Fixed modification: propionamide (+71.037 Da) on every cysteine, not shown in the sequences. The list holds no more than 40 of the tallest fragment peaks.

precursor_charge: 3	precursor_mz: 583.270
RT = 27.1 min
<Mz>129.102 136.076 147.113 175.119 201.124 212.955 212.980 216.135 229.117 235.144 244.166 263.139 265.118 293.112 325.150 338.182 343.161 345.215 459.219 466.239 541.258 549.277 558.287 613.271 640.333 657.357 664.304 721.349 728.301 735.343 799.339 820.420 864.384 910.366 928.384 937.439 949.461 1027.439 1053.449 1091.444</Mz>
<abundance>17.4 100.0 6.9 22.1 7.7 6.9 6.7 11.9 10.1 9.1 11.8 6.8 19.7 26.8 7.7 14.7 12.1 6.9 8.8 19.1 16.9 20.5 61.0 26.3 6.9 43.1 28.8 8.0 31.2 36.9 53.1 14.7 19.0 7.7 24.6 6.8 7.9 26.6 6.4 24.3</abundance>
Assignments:
175.119	y1+
338.182	y2+
466.239	y3+
613.271	y4+
728.301	y5+
799.339	y6+
928.384	y7+
1091.444	y8+
216.135	b2+
459.219	b4+
558.287	b5+
657.357	b6+
820.420	b7+
949.461	b8+
549.277	y4-CH4SO+
664.304	y5-CH4SO+
735.343	y6-CH4SO+
864.384	y7-CH4SO+
910.366	y7-H2O+
541.258	b5-NH3+
640.333	b6-NH3+
235.144	int. VY-CO
263.139	int. VY
265.118	int. YE-CO
293.112	int. YE
325.150	int. ENV-H2O
343.161	int. ENV
136.076	imm. Y
Top candidate: SKENVVYEADM(ox)QYR
ID confidence: 0.98
Competing matches: -
Modified residues: oxidation on M11
Elemental formula: C74H114N20O27S
Theoretical neutral mass: 1746.7883 Da
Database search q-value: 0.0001
Protein match: Integrin alpha-1 (ITGA1, F1MMN6)
Residues the ladder does not order: S1-K2, E3-N4

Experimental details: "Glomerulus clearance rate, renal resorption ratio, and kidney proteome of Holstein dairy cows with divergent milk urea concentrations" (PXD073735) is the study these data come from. Sample organism: Bos taurus. Sample conditions: strain: German Holstein; material: kidney cortex and medulla; medium: total mixed ration, 15% crude protein. The protease here was trypsin. Instrument of acquisition: Q Exactive HF.